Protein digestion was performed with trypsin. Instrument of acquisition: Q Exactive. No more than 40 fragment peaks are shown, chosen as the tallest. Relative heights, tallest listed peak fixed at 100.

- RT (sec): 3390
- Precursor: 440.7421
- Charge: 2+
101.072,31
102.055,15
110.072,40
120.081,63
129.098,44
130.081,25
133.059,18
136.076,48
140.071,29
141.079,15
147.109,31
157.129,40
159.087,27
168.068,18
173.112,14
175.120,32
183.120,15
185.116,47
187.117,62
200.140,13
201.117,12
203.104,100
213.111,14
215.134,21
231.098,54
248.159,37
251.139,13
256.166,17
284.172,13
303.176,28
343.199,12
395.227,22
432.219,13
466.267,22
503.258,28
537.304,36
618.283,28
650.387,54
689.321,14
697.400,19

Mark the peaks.
248.159: y2 +TK; 395.227: y3 +F; 466.267: y4 +A; 537.304: y5 +A; 650.387: y6 +L; 231.098: b2 +TE; 203.104: a2; 256.166: internal-LAA; 102.055: imm E; 120.081: imm F

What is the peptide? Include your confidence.
TELAAFTK
Assignment confidence: 99%